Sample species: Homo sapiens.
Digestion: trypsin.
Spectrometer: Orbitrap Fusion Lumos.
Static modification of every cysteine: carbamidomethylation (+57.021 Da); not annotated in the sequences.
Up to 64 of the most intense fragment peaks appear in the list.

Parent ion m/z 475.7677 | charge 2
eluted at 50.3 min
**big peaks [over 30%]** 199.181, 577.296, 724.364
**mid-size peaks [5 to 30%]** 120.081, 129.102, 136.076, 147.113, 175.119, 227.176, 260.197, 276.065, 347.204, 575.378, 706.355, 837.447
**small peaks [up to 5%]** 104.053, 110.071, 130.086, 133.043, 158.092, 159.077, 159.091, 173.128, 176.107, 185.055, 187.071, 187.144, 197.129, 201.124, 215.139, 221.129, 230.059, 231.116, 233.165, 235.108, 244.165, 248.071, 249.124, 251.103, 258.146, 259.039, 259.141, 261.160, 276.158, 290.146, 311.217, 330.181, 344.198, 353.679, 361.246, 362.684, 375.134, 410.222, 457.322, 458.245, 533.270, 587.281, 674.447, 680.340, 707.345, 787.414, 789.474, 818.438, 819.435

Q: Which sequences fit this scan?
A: ILFTEATR
Confidence in the match: confident, 99%

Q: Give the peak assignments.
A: 120.08 imm(F), 158.09 y1-NH3, 175.12 y1, 199.18 a2, 221.13 internal FT-CO, 227.18 b2, 233.17 internal LF-CO, 249.12 internal FT, 259.14 y2-NH3, 261.16 internal LF, 330.18 y3-NH3, 347.20 y3, 353.68 y6-H2O++, 362.68 y6++, 410.22 y7-H2O++, 577.30 y5, 706.36 y6-H2O, 724.36 y6, 819.44 y7-H2O, 837.45 y7